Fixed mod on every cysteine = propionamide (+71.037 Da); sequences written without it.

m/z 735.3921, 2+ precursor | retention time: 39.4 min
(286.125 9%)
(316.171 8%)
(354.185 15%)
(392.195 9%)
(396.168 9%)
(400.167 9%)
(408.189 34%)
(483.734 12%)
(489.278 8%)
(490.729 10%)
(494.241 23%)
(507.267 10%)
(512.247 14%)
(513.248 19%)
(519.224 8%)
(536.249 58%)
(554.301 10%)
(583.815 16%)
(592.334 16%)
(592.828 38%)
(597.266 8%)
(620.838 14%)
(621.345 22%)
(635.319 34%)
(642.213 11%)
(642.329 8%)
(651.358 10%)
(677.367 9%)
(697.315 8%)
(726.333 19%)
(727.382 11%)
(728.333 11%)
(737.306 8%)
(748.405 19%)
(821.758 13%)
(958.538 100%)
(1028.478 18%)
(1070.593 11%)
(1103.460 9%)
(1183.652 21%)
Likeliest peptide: ASAGPQPLLVQSCK
Match confidence: 99%
Elemental formula: C63H108N18O20S
Error: -0.8 ppm
Bonds covered: 7 of 13
Protein: Talin-1 (TLN1, Q9Y490)
Stretches of unproven order: A1-A3, P5-Q6, P7-L8, S12-K14
Labelled peaks: 408.189 y3, 494.241 b6-H2O, 512.247 b6, 519.224 y4-NH3, 536.249 y4, 583.815 y10-NH3^2+, 592.334 y10^2+, 620.838 y11^2+, 635.319 y5, 748.405 y6, 958.538 y8, 1183.652 y10

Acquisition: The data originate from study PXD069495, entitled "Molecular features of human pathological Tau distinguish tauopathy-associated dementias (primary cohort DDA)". Sample: Homo sapiens. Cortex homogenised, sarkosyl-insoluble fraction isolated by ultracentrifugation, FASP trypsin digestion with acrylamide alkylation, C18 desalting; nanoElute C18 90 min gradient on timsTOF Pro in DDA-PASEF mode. The sample: material: cerebral cortex; clinical group: chronic traumatic encephalopathy; extract: sarkosyl-insoluble fraction. Proteolytic enzyme: trypsin. Instrument | timsTOF Pro.